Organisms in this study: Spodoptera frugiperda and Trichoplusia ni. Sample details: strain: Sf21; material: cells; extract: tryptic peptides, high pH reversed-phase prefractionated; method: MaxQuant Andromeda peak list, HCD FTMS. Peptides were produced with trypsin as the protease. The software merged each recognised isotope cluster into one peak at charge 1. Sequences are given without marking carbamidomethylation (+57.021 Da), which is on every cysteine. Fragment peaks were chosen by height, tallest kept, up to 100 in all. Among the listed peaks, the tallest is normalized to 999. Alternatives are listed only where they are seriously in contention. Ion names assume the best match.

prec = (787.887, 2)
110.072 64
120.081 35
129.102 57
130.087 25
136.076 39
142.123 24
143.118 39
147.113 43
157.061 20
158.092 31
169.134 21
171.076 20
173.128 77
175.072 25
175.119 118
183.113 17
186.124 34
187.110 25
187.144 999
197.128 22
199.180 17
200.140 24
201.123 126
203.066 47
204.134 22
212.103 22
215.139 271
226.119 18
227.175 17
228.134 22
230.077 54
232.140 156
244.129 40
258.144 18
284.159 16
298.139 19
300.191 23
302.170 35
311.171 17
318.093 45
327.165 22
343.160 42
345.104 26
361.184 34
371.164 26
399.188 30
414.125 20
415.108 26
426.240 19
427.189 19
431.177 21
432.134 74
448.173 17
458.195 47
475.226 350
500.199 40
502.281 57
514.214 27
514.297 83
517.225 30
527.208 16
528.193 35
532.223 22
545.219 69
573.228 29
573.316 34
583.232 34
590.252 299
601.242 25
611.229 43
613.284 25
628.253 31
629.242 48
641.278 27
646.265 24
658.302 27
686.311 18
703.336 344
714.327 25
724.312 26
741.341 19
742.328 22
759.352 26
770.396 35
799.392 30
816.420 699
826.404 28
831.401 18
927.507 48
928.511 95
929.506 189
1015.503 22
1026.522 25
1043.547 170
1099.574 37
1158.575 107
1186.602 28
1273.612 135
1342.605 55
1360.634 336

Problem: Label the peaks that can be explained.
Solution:
* 175.119 = y1 +R
* 232.140 = y2 +G
* 361.184 = y3 +E
* 475.226 = y4 +N
* 590.252 = y5 +D
* 703.336 = y6 +I
* 816.420 = y7 +L
* 929.506 = y8 +I
* 1043.547 = y9 +N
* 1158.575 = y10 +D
* 1273.612 = y11 +D
* 1360.634 = y12 +S
* 215.139 = b2 +TL
* 302.170 = b3 +S
* 532.223 = b5 +DD
* 646.265 = b6 +N
* 759.352 = b7 +I
* 158.092 = y1-NH3
* 458.195 = y4-NH3
* 573.228 = y5-NH3
* 686.311 = y6-NH3
* 799.392 = y7-NH3
* 1026.522 = y9-NH3
* 197.128 = b2-H2O
* 284.159 = b3-H2O
* 399.188 = b4-H2O
* 514.214 = b5-H2O
* 628.253 = b6-H2O
* 629.242 = b6-NH3
* 741.341 = b7-H2O
* 742.328 = b7-NH3
* 187.144 = a2
* 173.128 = internal LS-CO
* 175.072 = internal SD-CO
* 183.113 = internal LS-H2O
* 199.180 = internal IL-CO
* 200.140 = internal NI-CO
* 201.123 = internal LS
* 203.066 = internal SD
* 227.175 = internal IL
* 228.134 = internal NI
* 230.077 = internal DN
* 318.093 = internal SDD
* 343.160 = internal DNI
* 345.104 = internal DDN
* 431.177 = internal LSDD
* 432.134 = internal SDDN

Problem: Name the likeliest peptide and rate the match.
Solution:
1. TLSDDNILIDNEGR: 99%